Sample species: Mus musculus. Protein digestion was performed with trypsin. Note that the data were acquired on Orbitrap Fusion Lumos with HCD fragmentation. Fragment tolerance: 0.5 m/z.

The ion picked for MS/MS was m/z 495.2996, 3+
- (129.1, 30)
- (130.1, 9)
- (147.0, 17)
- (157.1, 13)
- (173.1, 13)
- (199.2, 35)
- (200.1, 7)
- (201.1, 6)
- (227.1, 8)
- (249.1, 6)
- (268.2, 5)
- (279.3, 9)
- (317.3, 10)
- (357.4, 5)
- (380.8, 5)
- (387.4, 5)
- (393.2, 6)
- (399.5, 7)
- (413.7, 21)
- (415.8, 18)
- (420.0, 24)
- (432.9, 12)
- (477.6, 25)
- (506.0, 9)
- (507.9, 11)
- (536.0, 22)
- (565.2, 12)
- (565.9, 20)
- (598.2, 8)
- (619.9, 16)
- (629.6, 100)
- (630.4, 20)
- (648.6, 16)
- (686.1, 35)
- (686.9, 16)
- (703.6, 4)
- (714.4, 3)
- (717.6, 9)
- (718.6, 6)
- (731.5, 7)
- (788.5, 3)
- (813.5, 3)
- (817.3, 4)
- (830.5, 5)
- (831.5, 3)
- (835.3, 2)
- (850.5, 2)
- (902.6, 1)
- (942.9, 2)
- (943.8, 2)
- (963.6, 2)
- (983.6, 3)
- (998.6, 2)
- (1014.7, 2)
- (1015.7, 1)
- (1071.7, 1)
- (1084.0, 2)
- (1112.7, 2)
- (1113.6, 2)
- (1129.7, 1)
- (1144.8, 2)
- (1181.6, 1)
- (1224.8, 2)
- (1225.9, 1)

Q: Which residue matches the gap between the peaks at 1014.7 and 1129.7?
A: It works out to 115.0, which fits aspartate (D) (residue mass 115.0).

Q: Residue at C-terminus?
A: K = lysine.

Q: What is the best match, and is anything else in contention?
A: LLKDALREVEGLK, almost certain, 99%

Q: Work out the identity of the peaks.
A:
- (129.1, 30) y1-H2O
- (130.1, 9) unassigned
- (147.0, 17) y1
- (157.1, 13) unassigned
- (173.1, 13) unassigned
- (199.2, 35) a2
- (200.1, 7) unassigned
- (201.1, 6) unassigned
- (227.1, 8) b2
- (249.1, 6) unassigned
- (268.2, 5) unassigned
- (279.3, 9) unassigned
- (317.3, 10) y3
- (357.4, 5) unassigned
- (380.8, 5) unassigned
- (387.4, 5) unassigned
- (393.2, 6) unassigned
- (399.5, 7) unassigned
- (413.7, 21) unassigned
- (415.8, 18) y7++
- (420.0, 24) y11+++
- (432.9, 12) unassigned
- (477.6, 25) unassigned
- (506.0, 9) unassigned
- (507.9, 11) y9++
- (536.0, 22) unassigned
- (565.2, 12) y10++
- (565.9, 20) unassigned
- (598.2, 8) unassigned
- (619.9, 16) unassigned
- (629.6, 100) y11++
- (630.4, 20) unassigned
- (648.6, 16) unassigned
- (686.1, 35) y12++
- (686.9, 16) unassigned
- (703.6, 4) unassigned
- (714.4, 3) unassigned
- (717.6, 9) unassigned
- (718.6, 6) unassigned
- (731.5, 7) unassigned
- (788.5, 3) unassigned
- (813.5, 3) y7-NH3
- (817.3, 4) unassigned
- (830.5, 5) y7
- (831.5, 3) y7 13C
- (835.3, 2) unassigned
- (850.5, 2) unassigned
- (902.6, 1) unassigned
- (942.9, 2) unassigned
- (943.8, 2) unassigned
- (963.6, 2) unassigned
- (983.6, 3) unassigned
- (998.6, 2) unassigned
- (1014.7, 2) y9
- (1015.7, 1) y9 13C
- (1071.7, 1) unassigned
- (1084.0, 2) unassigned
- (1112.7, 2) unassigned
- (1113.6, 2) unassigned
- (1129.7, 1) y10
- (1144.8, 2) unassigned
- (1181.6, 1) unassigned
- (1224.8, 2) b11
- (1225.9, 1) b11 13C

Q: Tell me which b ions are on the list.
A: b2 and b11.

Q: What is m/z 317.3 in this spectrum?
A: m/z: 317.3 | Ion: y3 | Description: the last 3 residues (GLK), charge 1+

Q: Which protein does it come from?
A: Rho guanine nucleotide exchange factor 2 (Arhgef2, Q60875), residues 655 to 667.